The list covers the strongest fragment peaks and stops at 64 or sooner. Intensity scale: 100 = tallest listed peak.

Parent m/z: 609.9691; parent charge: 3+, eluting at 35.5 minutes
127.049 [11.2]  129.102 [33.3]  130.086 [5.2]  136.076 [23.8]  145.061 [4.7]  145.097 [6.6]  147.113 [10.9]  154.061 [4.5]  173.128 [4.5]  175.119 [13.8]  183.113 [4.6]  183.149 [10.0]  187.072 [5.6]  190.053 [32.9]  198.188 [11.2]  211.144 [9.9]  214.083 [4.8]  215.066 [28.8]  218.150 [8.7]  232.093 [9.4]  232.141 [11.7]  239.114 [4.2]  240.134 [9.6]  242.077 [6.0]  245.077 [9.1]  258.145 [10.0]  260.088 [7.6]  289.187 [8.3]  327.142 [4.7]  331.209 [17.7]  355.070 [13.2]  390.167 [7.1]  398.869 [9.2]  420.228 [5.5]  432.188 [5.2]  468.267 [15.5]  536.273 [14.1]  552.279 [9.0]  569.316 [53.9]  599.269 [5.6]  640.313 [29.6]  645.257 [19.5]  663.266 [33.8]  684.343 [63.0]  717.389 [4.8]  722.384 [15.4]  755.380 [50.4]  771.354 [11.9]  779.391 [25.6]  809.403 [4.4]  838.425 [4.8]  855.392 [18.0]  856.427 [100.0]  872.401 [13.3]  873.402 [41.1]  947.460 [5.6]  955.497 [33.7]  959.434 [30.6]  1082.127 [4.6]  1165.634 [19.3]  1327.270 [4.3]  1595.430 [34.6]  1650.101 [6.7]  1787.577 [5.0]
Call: (+42.01)-M(+15.99)DEKTPLVTADTHVGR
How sure: confident, 99%
Formula: C76H126N22O28S
Monoisotopic mass: 1826.8833 Da
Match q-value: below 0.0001
Organism: Schistosoma mansoni
Residues the ladder does not order: D2-T5, P6-L7
Peak labels: 175.119: y1 | 183.149: int. PL-CO | 187.072: int. AD | 190.053: b1 | 211.144: int. PL | 232.141: y2 | 239.114: int. TH | 240.134: int. EK-H2O | 245.077: int. DE | 258.145: int. EK | 331.209: y3 | 468.267: y4 | 569.316: y5 | 599.269: b5-CH4SO | 645.257: b5-H2O | 663.266: b5 | 684.343: y6 | 755.380: y7 | 809.403: b7-CH4SO | 838.425: y8-H2O | 855.392: b7-H2O | 856.427: y8 | 873.402: b7 | 955.497: y9 | 1165.634: y11

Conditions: The analysed material came from Schistosoma mansoni. The sample: material: esophageal fragment; time: adult, 45 days after mouse infection. Digestion: trypsin.